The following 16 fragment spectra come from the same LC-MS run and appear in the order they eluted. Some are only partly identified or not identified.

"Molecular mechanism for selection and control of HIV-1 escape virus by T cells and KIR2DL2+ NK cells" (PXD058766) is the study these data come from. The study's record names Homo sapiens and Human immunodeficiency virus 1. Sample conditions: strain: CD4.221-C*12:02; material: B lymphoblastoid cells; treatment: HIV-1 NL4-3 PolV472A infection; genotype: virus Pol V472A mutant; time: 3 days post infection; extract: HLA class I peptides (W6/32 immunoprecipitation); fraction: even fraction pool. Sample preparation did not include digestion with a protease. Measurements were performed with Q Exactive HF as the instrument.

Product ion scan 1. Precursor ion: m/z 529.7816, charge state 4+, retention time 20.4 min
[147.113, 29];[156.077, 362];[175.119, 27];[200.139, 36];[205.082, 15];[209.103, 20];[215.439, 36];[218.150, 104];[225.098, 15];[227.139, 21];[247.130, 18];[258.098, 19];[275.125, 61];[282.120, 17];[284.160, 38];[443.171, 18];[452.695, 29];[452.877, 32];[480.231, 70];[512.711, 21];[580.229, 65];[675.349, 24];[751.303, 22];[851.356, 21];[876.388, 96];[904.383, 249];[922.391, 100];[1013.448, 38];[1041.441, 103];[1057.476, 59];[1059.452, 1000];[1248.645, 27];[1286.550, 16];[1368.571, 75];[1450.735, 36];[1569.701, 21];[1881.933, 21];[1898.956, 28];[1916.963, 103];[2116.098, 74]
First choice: AKSKNHTTHNQSRKWHR
Confidence in the match: strong
Competing matches: none
Stretches of unproven order: A1-K2, S3-H6, H9-H16
Interpreted peaks:
175.119 y1
200.139 b2
675.349 y10²⁺
1248.645 y9
1450.735 y11
1898.956 y15-H2O
1916.963 y15
2116.098 prec

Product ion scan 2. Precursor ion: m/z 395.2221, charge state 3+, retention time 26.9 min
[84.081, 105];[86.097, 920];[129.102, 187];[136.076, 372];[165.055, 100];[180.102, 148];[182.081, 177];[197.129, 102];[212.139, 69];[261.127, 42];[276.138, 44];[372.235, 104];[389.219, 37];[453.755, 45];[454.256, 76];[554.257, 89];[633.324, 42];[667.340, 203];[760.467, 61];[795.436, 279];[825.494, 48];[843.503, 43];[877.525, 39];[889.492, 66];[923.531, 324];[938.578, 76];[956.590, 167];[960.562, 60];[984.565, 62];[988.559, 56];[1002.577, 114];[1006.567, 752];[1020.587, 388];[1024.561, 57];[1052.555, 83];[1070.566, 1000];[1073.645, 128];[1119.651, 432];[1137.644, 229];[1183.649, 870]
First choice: IM(+15.99)KKIRESY
Confidence in the match: very strong
Competing matches: none
Stretches of unproven order: R6-S8
Interpreted peaks:
84.081 immonium K-NH3
86.097 immonium L/I
136.076 immonium Y
182.081 y1
197.129 b2-CH4SO
261.127 b2
276.138 internal-M(+15.99)K
389.219 b3
453.755 y7-NH3²⁺
554.257 y4
667.340 y5
795.436 y6
923.531 y7
938.578 b8-CH4SO
984.565 b8-H2O
1002.577 b8
1006.567 y8-CH4SO
1052.555 y8-H2O
1070.566 y8
1183.649 prec

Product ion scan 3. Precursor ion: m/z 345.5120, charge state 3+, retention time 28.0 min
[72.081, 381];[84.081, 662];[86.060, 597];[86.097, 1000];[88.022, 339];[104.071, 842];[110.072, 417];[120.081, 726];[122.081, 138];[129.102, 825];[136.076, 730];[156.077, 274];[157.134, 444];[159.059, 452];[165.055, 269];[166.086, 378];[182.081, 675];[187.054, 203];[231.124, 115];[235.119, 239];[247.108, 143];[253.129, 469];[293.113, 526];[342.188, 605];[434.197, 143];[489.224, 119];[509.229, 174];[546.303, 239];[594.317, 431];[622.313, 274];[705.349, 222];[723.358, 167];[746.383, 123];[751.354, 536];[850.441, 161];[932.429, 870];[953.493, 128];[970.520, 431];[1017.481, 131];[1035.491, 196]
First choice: RANM(+15.99)PPVPH
Confidence in the match: very strong
Competing matches: none
Stretches of unproven order: R1-N3, P5-V7
Interpreted peaks:
72.081 immonium V
110.072 immonium H
156.077 y1
235.119 y2-H2O
253.129 y2
342.188 b3
489.224 b4
546.303 y5

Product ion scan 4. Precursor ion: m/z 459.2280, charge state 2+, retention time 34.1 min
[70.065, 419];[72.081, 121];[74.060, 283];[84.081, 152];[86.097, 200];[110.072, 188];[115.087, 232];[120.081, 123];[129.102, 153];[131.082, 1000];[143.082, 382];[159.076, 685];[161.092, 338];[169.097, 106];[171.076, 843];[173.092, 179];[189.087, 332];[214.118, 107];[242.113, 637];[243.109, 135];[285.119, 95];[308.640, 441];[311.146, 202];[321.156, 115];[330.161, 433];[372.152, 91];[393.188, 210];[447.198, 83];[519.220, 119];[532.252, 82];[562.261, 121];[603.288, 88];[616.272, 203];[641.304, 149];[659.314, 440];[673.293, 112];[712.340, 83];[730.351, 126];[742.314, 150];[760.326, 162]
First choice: AAATAAAHSF
Confidence in the match: strong
Competing matches: none
Stretches of unproven order: A6-F10
Interpreted peaks:
74.060 immonium T
110.072 immonium H
115.087 a2
120.081 immonium F
143.082 b2
214.118 b3
532.252 y5
603.288 y6

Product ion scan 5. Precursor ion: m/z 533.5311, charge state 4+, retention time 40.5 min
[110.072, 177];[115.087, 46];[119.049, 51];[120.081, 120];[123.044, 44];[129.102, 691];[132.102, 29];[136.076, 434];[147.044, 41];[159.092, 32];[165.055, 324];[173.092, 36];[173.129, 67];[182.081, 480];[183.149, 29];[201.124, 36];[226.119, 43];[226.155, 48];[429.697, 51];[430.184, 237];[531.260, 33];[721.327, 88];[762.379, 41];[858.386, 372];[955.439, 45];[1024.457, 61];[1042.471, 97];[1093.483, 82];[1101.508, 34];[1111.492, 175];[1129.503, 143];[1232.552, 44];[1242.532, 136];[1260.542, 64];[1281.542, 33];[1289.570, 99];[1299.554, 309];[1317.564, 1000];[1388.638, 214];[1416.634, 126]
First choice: KNYLSMNKYKVSYKGPGPG
Confidence in the match: weak
Competing matches: none
Interpreted peaks:
136.076 immonium Y
173.092 y2
226.119 b2-NH3
762.379 y8

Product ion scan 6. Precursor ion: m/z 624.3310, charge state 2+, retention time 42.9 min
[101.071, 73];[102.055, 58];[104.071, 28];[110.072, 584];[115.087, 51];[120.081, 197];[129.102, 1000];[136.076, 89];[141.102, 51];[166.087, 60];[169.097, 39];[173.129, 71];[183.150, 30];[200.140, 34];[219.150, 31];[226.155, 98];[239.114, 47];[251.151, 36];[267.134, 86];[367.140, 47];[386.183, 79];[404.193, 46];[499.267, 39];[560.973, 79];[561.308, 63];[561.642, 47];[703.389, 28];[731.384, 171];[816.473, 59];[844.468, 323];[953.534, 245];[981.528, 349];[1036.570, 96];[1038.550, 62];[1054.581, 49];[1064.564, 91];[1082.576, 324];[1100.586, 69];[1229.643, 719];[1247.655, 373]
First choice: FVRAQELHTF
Confidence in the match: very strong
Competing matches: none
Stretches of unproven order: V2-E6
Interpreted peaks:
101.071 immonium Q
102.055 immonium E
110.072 immonium H
120.081 immonium F
166.087 y1
219.150 a2
239.114 internal-HT
251.151 internal-LH
267.134 y2
386.183 y3-H2O
404.193 y3
499.267 y4-H2O
703.389 a6
731.384 b6
816.473 a7
844.468 b7
953.534 a8
981.528 b8
1054.581 a9
1064.564 b9-H2O
1082.576 b9
1100.586 y9
1247.655 prec

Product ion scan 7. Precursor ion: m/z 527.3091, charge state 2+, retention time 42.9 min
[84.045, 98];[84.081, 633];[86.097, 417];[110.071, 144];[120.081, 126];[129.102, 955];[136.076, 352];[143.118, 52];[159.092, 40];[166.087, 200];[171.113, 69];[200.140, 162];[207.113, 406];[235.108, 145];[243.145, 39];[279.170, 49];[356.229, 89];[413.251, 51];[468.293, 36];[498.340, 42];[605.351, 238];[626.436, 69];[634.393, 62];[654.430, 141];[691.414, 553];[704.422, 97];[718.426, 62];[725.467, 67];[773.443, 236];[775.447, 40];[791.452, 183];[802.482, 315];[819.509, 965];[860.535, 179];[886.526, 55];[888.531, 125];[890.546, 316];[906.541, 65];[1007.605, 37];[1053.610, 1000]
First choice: YAKGGKIGLF
Confidence in the match: very strong
Competing matches: none
Stretches of unproven order: G5-I7
Interpreted peaks:
84.081 immonium K-NH3
86.097 immonium L/I
120.081 immonium F
136.076 immonium Y
143.118 internal-IG-CO
166.087 y1
171.113 internal-IG
200.140 internal-AK
207.113 a2
235.108 b2
243.145 internal-KGG
279.170 y2
356.229 internal-GGKI
634.393 y6
691.414 y7
718.426 b7
775.447 b8
802.482 y8-NH3
819.509 y8
860.535 a9
888.531 b9
890.546 y9
1053.610 prec

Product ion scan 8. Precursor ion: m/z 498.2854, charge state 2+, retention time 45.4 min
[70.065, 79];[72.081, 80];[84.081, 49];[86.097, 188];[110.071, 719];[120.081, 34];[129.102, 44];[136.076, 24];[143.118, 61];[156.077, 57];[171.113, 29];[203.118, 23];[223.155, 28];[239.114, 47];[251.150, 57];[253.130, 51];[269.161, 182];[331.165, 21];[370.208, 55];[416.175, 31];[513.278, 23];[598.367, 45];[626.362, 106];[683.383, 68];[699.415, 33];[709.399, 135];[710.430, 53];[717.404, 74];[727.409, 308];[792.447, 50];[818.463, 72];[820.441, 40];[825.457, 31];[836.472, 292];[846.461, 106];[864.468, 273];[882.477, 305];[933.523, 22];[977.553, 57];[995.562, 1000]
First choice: AVDRAITHL
Confidence in the match: very strong
Competing matches: none
Stretches of unproven order: A1-V2, R4-A5
Interpreted peaks:
72.081 immonium V
86.097 immonium L/I
110.071 immonium H
143.118 a2
171.113 b2
239.114 internal-TH
251.150 y2-H2O
269.161 y2
370.208 y3
513.278 b5
598.367 a6
626.362 b6
699.415 a7
709.399 b7-H2O
710.430 y6
727.409 b7
825.457 y7
836.472 a8
846.461 b8-H2O
864.468 b8
995.562 prec

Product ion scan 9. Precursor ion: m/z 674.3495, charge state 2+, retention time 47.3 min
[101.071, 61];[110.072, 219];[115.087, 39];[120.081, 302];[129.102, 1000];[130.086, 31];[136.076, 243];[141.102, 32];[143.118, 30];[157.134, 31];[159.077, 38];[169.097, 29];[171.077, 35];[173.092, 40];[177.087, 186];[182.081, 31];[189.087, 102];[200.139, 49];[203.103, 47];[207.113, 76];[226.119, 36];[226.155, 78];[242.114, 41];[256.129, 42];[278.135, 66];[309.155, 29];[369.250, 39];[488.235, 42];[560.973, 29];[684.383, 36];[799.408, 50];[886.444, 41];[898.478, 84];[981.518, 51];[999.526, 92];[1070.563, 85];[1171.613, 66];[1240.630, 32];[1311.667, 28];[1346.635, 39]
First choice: IAKGWQDVTATSA
Confidence in the match: very strong
Competing matches: none
Stretches of unproven order: I1-Q6, S12-A13
Interpreted peaks:
101.071 immonium Q
157.134 a2
159.077 y2-H2O
177.087 y2
278.135 y3
684.383 b6
799.408 b7
898.478 b8
981.518 b9-H2O
999.526 b9
1070.563 b10
1171.613 b11
1240.630 b12-H2O

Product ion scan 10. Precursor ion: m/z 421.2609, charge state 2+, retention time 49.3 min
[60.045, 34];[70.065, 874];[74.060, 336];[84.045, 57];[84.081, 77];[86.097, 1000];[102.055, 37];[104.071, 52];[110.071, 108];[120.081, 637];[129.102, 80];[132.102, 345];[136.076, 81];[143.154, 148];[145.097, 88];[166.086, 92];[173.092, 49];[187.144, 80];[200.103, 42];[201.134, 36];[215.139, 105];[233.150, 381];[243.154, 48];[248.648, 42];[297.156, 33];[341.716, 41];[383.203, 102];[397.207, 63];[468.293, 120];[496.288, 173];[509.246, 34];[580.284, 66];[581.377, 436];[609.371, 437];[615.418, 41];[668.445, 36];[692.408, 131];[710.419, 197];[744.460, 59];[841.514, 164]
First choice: PERIITL
Confidence in the match: strong
Competing matches: none
Stretches of unproven order: none
Interpreted peaks:
70.065 immonium P
74.060 immonium T
84.045 immonium E-H2O
86.097 immonium L/I
102.055 immonium E
132.102 y1
215.139 y2-H2O
233.150 y2
248.648 b4²⁺
383.203 b3
468.293 a4
496.288 b4
581.377 a5
609.371 b5
615.418 y5
692.408 b6-H2O
710.419 b6
744.460 y6
841.514 prec

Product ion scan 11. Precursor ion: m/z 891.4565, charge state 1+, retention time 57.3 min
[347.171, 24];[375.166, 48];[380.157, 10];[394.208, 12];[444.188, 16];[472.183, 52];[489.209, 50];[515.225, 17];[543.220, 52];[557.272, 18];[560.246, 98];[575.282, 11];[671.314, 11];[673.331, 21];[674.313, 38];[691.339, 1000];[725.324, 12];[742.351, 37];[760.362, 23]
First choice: SIPGGYNAL
Confidence in the match: strong
Competing matches: none
Stretches of unproven order: S1-I2, P3-Y6, N7-A8
Interpreted peaks:
375.166 internal-PGGY
394.208 b5-H2O
489.209 internal-PGGYN
557.272 b6-H2O
560.246 internal-PGGYNA
575.282 b6
671.314 b7-H2O
674.313 y7-NH3
691.339 y7
742.351 b8-H2O
760.362 b8

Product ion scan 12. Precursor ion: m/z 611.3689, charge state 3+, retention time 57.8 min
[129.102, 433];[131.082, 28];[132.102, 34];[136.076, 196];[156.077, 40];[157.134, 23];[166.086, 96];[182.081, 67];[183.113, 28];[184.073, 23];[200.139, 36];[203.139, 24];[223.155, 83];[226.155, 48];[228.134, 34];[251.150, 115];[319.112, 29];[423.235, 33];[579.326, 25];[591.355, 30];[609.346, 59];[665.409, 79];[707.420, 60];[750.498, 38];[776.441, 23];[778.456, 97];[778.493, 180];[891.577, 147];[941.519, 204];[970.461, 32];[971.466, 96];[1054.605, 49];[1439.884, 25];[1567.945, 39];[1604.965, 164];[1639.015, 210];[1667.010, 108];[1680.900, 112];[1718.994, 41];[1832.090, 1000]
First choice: LNPRLAILYAKRASVF
Confidence in the match: very strong
Competing matches: none
Stretches of unproven order: P3-A6, R12-S14
Interpreted peaks:
136.076 immonium Y
166.086 y1
200.139 a2
228.134 b2
579.326 y5
665.409 b6
707.420 y6
750.498 a7
778.456 y7
778.493 b7
891.577 b8
941.519 y8
1054.605 y9
1567.945 b14
1604.965 y14
1639.015 a15
1667.010 b15
1718.994 y15
1832.090 prec

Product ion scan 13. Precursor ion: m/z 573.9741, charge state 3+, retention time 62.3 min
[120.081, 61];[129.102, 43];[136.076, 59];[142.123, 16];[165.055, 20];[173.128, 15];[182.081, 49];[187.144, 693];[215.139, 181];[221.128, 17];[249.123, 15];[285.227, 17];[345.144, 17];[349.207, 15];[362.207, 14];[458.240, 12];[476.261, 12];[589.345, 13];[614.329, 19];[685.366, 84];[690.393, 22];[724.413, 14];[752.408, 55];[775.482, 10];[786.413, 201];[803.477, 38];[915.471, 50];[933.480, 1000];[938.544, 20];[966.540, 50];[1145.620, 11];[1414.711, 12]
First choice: VTNKFDTQLFHTIGV
Confidence in the match: weak
Competing matches: none
Interpreted peaks:
120.081 immonium F
173.128 a2
1414.711 b12-H2O
Looks chimeric with: TIFTARLYY (2+, m/z 574.31): y1 182.081, b2 215.139, y2 345.144, b3 362.207, y4 614.329, y5 685.366, b6 690.393, y6 786.413, b7 803.477, y7 933.480, b8 966.540

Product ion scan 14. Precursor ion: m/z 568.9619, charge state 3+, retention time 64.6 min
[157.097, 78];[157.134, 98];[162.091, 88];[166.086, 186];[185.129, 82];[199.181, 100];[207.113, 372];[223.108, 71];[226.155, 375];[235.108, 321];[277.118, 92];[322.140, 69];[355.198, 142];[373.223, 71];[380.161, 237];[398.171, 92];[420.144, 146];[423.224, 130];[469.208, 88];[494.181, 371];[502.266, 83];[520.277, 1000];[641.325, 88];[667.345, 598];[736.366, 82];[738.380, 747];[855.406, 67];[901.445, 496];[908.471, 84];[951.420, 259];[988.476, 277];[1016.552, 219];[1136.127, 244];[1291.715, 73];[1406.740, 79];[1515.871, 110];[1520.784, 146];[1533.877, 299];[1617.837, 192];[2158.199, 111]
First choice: SPNDFKPQDFLRLQ
Confidence in the match: strong
Competing matches: none
Stretches of unproven order: F5-K6, P7-Q14
Interpreted peaks:
157.097 a2
1016.552 y8
1291.715 y10
1406.740 y11
1520.784 y12
1617.837 y13
Looks chimeric with: FSYAFPKEF (2+, m/z 568.28): y1 166.086, b2 235.108, b3 398.171, y3 423.224, b4 469.208, y4 520.277, y5 667.345, y6 738.380, y7 901.445, y8 988.476

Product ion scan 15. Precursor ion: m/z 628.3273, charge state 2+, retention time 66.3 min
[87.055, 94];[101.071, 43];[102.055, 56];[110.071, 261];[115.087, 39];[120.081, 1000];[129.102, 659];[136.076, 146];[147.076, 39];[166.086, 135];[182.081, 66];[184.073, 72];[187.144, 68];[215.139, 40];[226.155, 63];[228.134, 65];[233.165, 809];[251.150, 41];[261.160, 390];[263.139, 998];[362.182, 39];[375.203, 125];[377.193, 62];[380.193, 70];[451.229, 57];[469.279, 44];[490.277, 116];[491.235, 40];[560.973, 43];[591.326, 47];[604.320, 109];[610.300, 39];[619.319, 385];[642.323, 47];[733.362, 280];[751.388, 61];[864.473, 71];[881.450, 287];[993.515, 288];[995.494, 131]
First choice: FLNPAAHLEPF
Confidence in the match: very strong
Competing matches: none
Stretches of unproven order: F1-L2, P4-A6
Interpreted peaks:
87.055 immonium N
102.055 immonium E
110.071 immonium H
120.081 immonium F
166.086 y1
228.134 internal-LN
233.165 a2
251.150 internal-HL
261.160 b2
263.139 y2
362.182 internal-HLE-H2O
375.203 b3
377.193 internal-PAAH
380.193 internal-HLE
451.229 internal-AHLE
490.277 internal-PAAHL
619.319 prec-H2O²⁺
642.323 y5
751.388 b7
864.473 b8
881.450 y8
993.515 b9
995.494 y9

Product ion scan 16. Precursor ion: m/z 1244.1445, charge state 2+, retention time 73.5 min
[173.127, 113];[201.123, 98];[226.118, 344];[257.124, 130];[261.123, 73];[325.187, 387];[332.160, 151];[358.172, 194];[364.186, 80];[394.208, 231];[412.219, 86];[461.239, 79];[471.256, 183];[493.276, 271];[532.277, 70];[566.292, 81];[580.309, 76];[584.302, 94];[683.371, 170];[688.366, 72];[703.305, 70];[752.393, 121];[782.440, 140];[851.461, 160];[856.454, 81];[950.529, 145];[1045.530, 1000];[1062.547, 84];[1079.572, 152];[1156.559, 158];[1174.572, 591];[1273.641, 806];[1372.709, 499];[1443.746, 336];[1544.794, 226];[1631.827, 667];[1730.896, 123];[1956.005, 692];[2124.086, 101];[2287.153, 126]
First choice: SIYPAPQVSTAVVEPYNSILTTH
Confidence in the match: very strong
Competing matches: none
Stretches of unproven order: S1-I2, P6-Q7, P15-I19, T22-H23
Interpreted peaks:
173.127 a2
201.123 b2
226.118 internal-PQ
257.124 y2
261.123 internal-YP
325.187 internal-PQV
332.160 internal-YPA
358.172 y3
364.186 b3
394.208 internal-PAPQ
412.219 internal-PQVS
461.239 b4
471.256 y4
493.276 internal-PAPQV
532.277 b5
580.309 internal-PAPQVS
584.302 internal-PQVSTA
688.366 internal-PYNSIL
856.454 b8
1045.530 y9
1062.547 y20²⁺
1156.559 y10-H2O
1174.572 y10
1273.641 y11
1372.709 y12
1443.746 y13
1544.794 y14
1631.827 y15
1730.896 y16
1956.005 y18
2124.086 y20
2287.153 y21